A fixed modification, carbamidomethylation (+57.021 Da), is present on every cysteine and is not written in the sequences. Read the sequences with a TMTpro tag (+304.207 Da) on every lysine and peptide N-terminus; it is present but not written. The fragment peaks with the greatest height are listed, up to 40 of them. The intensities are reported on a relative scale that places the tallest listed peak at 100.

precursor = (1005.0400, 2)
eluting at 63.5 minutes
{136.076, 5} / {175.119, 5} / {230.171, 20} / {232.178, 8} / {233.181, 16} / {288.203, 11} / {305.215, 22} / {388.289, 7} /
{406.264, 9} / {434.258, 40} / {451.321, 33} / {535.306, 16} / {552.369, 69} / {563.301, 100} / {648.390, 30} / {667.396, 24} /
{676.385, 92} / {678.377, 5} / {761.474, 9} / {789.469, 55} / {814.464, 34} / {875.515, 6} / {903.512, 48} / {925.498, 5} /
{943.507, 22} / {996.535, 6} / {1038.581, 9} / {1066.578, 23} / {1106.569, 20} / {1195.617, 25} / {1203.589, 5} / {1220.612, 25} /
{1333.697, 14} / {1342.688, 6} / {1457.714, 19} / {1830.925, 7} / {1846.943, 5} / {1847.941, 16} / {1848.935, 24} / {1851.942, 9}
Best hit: EEIINYEFDTK (confident, 99%)
Modifications: only the fixed ones | Precursor mass error: +0.2 ppm | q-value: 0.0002 | Protein match: Signal peptide peptidase (HM13, Q8TCT9) | Observed mass: 2008.065 Da | Residues whose order the peaks leave open: none
Fragment annotation: immonium Y = 136.076; whole tag = 305.215; a1 = 406.264; b1 = 434.258; y1 = 451.321; a2 = 535.306; y2 = 552.369; b2 = 563.301; a3 = 648.390; y3 = 667.396; b3 = 676.385; a4 = 761.474; b4 = 789.469; y4 = 814.464; a5 = 875.515; b5 = 903.512; y5-H2O = 925.498; y5 = 943.507; prec-NH3(2+) = 996.535; a6 = 1038.581; b6 = 1066.578; y6 = 1106.569; b7 = 1195.617; y7-NH3 = 1203.589; y7 = 1220.612; y8 = 1333.697; b8 = 1342.688; b9 = 1457.714

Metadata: Species of origin: Homo sapiens. Sample conditions: material: cells. Peptides were produced with trypsin as the protease. Note that fragmentation was by HCD.